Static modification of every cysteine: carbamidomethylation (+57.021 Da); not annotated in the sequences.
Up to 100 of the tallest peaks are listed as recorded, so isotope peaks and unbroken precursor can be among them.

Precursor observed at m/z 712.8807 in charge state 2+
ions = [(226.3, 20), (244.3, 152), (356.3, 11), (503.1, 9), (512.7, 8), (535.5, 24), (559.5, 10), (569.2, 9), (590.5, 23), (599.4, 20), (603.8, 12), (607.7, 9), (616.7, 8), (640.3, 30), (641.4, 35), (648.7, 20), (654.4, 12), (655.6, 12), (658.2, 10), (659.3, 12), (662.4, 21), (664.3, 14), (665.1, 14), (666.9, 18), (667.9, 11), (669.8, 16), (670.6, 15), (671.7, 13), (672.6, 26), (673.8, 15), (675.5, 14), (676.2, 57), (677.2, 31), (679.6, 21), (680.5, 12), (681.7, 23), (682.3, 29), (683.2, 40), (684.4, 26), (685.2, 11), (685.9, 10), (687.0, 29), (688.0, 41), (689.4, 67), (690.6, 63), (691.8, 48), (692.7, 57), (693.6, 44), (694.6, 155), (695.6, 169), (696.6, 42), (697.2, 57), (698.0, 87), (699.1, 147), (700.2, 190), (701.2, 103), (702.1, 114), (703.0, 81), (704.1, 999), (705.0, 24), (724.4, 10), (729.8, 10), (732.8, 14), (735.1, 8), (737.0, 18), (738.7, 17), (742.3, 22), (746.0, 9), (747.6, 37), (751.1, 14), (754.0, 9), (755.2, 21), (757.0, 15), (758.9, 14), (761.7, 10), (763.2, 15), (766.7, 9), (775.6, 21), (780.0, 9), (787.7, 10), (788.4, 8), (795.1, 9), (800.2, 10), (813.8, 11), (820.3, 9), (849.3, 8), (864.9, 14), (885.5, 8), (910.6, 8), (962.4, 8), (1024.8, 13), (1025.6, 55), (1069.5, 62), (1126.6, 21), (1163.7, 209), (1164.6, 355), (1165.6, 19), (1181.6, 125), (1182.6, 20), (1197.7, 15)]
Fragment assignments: 244.3 [y2] | 1069.5 [y9] | 535.5 [y9²⁺] | 1181.6 [b10] | 599.4 [b5-NH3] | 1163.7 [b10-H2O] | 1164.6 [b10-NH3 or y10-H2O] | 704.1 [precursor-H2O²⁺]
What it could be:
1. QNLPYHLLSDPK	fairly confident
Modified residues: none; Calculated monoisotopic mass: 1423.7460 Da; Precursor mass error: +0.6 ppm; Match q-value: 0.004; Protein's organism: Saccharomyces cerevisiae; Precursor neutral mass: 1423.747 Da

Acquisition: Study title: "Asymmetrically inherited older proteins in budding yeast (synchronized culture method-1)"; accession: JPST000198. The material is from Saccharomyces cerevisiae. The study looks for older proteins that are asymmetrically kept by budding yeast mother cells during division. Cells were synchronized in G1 with alpha-factor mating pheromone, then grown through one cycle while newly made proteins were labelled with a stable isotope amino acid. Mother and daughter cells were then separated and analysed in three datasets, each split into fractions. Recorded for this sample: material: daughter cells; treatment: alpha-factor synchronization; time: one cell cycle after G1 release; fraction: fraction 14. Peptides were generated by digestion with trypsin. Mass spectrometer: LTQ Orbitrap. The fragment scans are low resolution (about ±0.5 m/z).